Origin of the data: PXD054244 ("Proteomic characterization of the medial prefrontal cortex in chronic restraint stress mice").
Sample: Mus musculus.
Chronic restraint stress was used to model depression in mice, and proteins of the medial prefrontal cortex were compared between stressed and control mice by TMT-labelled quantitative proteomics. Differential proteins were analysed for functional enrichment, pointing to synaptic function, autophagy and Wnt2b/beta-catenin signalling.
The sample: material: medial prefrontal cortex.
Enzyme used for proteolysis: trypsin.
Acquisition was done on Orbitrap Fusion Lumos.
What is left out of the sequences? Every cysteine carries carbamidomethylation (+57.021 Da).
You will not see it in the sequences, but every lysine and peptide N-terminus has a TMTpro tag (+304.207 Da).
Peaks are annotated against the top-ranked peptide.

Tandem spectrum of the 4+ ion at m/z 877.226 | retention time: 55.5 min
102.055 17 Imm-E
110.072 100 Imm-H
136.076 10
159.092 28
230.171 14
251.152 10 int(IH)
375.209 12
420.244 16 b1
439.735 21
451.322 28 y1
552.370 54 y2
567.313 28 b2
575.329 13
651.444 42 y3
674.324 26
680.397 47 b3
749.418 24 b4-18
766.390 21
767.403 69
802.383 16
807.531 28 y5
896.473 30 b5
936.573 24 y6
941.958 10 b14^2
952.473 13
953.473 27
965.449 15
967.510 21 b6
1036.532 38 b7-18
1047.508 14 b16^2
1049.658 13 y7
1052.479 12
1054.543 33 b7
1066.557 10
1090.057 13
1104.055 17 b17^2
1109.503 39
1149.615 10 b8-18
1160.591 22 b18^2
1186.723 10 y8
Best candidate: DFLSEASIMGQFDHPNIIHLEGVVTK
Estimated probability: 99%
Alternative assignments: none
Mods: only the fixed ones; Chemical formula: C146[13C]14H251N35[15N]4O46S; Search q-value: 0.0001; Protein match: Ephrin type-A receptor 4 (Epha4, Q03137); Protein positions: 666-691; Protein's organism: Mus musculus; Measured neutral mass: 3504.875 Da; Residues the ladder does not order: S4-E5, I8-H14, P15-N16, G22-V23
Looks chimeric with: AFEDWLNDDLGSYQGAQENR, charge 3, m/z 878.08; its peaks: y6 at 674.32, y7 at 802.38, b5 at 953.47, y8 at 965.45, y9 at 1052.48, b6 at 1066.56, y10 at 1109.50